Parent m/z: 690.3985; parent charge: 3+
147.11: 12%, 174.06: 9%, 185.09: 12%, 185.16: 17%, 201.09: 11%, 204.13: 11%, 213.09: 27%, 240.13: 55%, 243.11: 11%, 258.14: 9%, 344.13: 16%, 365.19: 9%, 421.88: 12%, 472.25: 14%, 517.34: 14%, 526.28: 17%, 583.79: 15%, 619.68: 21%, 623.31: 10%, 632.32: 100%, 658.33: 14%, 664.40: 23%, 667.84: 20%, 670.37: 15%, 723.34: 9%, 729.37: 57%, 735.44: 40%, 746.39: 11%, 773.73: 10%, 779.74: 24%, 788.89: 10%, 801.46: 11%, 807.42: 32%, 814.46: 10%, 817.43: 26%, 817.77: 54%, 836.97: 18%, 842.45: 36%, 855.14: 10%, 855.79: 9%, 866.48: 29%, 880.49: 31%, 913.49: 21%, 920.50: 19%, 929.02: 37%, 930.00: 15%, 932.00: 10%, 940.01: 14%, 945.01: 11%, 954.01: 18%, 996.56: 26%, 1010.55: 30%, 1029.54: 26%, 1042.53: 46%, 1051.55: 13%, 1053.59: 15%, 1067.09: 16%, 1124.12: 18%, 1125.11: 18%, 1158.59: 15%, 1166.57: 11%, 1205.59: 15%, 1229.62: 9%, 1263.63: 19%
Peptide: VLPSAGTVGRVLATLVQEMK
Posterior probability: 90%
Alternative assignments: nothing close
PTMs: none
Molecular formula: C91H161N25O27S
Bond coverage: 5 of 19
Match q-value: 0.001
Precursor neutral mass: 2068.174 Da
Labelled peaks: 147.11 is y1+; 185.16 is a2+; 619.68 is y18+++; 801.46 is y15++; 836.97 is y16++; 880.49 is y17++; 920.50 is y18-NH3++; 929.02 is y18++
Probable second peptide in the scan: RTVDWALAEYMAFGSLLK (3+), giving 472.25 is b4+; 517.34 is y5+; 658.33 is b5+; 664.40 is y6+; 729.37 is b6+; 735.44 is y7+; 842.45 is b7+; 866.48 is y8+; 913.49 is b8+; 1029.54 is y9+; 1042.53 is b9+; 1158.59 is y10+; 1205.59 is b10+; 1229.62 is y11+

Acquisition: In terms of species, the sample is from Mus musculus. Digestion: trypsin. Instrument: Q Exactive HF-X; fragmentation: HCD.